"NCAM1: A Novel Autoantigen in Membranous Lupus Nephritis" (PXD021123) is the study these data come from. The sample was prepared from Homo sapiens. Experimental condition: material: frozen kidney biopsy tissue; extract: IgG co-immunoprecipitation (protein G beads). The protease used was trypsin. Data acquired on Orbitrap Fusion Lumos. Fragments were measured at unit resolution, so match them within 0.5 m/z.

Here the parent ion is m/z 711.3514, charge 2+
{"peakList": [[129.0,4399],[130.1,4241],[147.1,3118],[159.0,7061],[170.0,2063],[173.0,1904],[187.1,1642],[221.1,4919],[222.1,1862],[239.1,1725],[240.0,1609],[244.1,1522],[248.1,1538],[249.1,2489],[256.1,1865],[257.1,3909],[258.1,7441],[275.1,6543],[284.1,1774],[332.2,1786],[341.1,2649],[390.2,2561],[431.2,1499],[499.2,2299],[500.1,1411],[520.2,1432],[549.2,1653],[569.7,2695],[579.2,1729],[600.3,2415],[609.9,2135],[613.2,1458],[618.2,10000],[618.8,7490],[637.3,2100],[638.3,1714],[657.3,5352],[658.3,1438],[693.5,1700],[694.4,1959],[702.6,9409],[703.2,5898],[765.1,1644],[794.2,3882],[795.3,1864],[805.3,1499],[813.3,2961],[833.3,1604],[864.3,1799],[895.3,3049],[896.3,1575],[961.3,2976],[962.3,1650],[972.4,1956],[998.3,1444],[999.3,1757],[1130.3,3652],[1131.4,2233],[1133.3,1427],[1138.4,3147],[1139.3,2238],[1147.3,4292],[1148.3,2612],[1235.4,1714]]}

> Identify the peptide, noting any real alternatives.
  WPGWTHGPLDQK, 0.99

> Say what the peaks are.
129.0	y1-H2O
147.1	y1
256.1	a2
257.1	y2-H2O
275.1	y2
284.1	b2
341.1	b3
390.2	y3
499.2	a4
569.7	y10²⁺
600.3	y5
618.2	y11²⁺
657.3	y6
658.3	y6+i
702.6	p-H2O²⁺
703.2	p-NH3²⁺
765.1	b6
794.2	y7
795.3	y7+i
895.3	y8
896.3	y8+i
1138.4	y10
1139.3	y10+i
1147.3	b10
1148.3	b10+i
1235.4	y11

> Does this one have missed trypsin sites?
None present.